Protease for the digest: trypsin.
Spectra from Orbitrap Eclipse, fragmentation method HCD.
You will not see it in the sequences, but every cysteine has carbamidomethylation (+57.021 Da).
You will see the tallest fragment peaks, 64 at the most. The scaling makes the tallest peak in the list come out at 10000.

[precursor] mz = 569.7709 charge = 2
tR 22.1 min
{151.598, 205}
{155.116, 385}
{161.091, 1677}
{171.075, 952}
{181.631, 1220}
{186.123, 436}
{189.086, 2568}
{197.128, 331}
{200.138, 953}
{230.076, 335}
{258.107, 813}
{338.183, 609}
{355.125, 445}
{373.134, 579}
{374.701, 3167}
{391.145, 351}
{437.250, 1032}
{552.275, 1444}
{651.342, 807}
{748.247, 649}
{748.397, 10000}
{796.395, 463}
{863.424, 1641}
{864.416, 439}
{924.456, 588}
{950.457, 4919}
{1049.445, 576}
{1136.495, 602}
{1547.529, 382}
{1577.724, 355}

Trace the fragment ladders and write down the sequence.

Precursor m/z = 569.7709, charge = 2+, neutral mass = 1137.527 Da.

y ladder, read from the C-terminal end, beginning with water plus a proton (19.018):
y2 338.183: +319.165 = perhaps R + Y (order unknown)
y3 437.250: +99.067 = V
y4 552.275: +115.025 = D
y5 651.342: +99.067 = V
y6 748.397: +97.055 = P
y7 863.424: +115.027 = D
y8 950.457: +87.033 = S
Between the last y ion and the whole peptide (MH+): 188.08 = perhaps G + M, or S + T (order unknown)

b ladder, read from the N-terminal end, beginning with a proton (1.007):
b2 189.086: +188.079 = perhaps G + M, or S + T (order unknown)
b4 391.145: +202.059 = perhaps A + M, or D + S (order unknown)

The steps fix [188.079 Da]SDPVDV[319.165 Da], where a mass stands for residues that they leave open.

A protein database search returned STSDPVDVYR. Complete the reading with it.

- ST: calculated 188.080, observed 188.079
- YR: calculated 319.164, observed 319.165
Calculated mass 1137.530 Da; observed 1137.527 Da.

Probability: 99%
Peaks accounted for: 338.183 -> y2, 437.250 -> y3, 552.275 -> y4, 651.342 -> y5, 748.397 -> y6, 374.701 -> y6²⁺, 863.424 -> y7, 950.457 -> y8, 189.086 -> b2, 391.145 -> b4, 171.075 -> b2-H2O, 258.107 -> b3-H2O, 373.134 -> b4-H2O, 161.091 -> a2, 197.128 -> int. PV